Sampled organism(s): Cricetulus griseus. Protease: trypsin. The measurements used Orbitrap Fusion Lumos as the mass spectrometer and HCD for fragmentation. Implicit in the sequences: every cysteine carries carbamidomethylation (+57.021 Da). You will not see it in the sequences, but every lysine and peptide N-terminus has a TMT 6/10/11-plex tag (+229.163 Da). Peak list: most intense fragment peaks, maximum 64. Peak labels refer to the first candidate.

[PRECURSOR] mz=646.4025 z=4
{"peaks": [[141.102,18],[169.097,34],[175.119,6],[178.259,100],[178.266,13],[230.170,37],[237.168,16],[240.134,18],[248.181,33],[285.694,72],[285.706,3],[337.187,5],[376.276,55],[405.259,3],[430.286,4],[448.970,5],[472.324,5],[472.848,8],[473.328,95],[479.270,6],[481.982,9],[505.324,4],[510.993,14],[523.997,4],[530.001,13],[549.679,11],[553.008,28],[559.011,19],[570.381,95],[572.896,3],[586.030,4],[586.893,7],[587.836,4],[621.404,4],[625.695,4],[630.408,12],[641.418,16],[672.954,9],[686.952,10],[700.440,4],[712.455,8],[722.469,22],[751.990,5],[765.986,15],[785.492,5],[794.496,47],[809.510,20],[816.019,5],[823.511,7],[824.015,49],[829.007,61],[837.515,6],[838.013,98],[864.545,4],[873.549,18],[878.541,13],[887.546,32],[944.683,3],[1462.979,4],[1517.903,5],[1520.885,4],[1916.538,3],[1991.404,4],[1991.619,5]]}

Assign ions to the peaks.
376.276 (y1 +K); 473.328 (y2 +P); 237.168 (y2(2+)); 570.381 (y3 +P); 285.694 (y3(2+)); 641.418 (y4 +A); 712.455 (y5 +A); 809.510 (y6 +P); 405.259 (y6(2+)); 944.683 (b2 +KK); 472.848 (b2(2+)); 586.893 (b4(2+) +PM); 630.408 (b5(2+) +S); 686.952 (b6(2+) +L); 722.469 (b7(2+) +A); 481.982 (b7(3+)); 765.986 (b8(2+) +S); 510.993 (b8(3+)); 794.496 (b9(2+) +G); 530.001 (b9(3+)); 838.013 (b10(2+) +S); 559.011 (b10(3+)); 887.546 (b11(2+) +V); 621.404 (b5-H2O(2+)); 785.492 (b9-H2O(2+)); 829.007 (b10-H2O(2+)); 878.541 (b11-H2O(2+)); 141.102 (internal-PA-CO); 169.097 (internal-PA); 240.134 (internal-PAA); 337.187 (internal-PAAP); 230.170 (whole tag)

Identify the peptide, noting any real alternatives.
KKPMSLASGSVPAAPPK
ID confidence: 99%
Other contenders: none close

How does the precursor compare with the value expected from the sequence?
Compared with the calculated m/z (646.4023), the error amounts to +0.3 ppm.

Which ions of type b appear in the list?
b2, b4, b5, b6, b7, b8, b9, b10 and b11.

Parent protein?
Microtubule-associated protein (H671_4g12678, A0A061I677), residues 704 to 720 (other genes whose proteins hold it: 1).

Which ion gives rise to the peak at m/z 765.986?
That peak, m/z 765.986, is b8(2+): the first 8 residues (KKPMSLAS), charge 2+.